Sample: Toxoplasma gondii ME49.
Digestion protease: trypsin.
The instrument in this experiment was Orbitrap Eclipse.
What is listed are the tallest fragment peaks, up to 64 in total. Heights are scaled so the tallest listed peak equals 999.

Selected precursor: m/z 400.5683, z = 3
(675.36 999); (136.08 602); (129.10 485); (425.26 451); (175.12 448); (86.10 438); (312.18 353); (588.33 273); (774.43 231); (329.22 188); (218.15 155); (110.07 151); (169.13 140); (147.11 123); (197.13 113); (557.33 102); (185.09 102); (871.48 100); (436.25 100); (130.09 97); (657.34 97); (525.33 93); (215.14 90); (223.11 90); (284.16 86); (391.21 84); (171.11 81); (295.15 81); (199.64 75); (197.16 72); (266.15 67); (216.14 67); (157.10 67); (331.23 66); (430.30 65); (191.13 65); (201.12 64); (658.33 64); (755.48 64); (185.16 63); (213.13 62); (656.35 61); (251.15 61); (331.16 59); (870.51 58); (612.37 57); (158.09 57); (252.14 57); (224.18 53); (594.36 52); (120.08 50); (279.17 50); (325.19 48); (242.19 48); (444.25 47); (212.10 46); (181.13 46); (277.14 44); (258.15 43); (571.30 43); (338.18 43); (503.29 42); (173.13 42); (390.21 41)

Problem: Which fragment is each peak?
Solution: 175.12 y1 +R | 312.18 y2 +H | 425.26 y3 +L | 213.13 y3²⁺ | 588.33 y4 +Y | 675.36 y5 +S | 338.18 y5²⁺ | 774.43 y6 +V | 871.48 y7 +P | 436.25 y7²⁺ | 242.19 b2 +KL | 329.22 b3 +S | 612.37 b6 +PVS | 158.09 y1-NH3 | 295.15 y2-NH3 | 571.30 y4-NH3 | 657.34 y5-H2O | 658.33 y5-NH3 | 224.18 b2-H2O | 594.36 b6-H2O | 870.51 b8-H2O | 157.10 int. SP-CO | 169.13 int. PV-CO | 173.13 int. LS-CO | 185.09 int. SP | 197.13 int. PV | 201.12 int. LS | 251.15 int. LH | 266.15 int. SPV-H2O | 284.16 int. SPV | 86.10 imm(L/I) | 110.07 imm(H) | 136.08 imm(Y)

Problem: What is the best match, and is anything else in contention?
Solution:
1) KLSPVSYLHR	0.99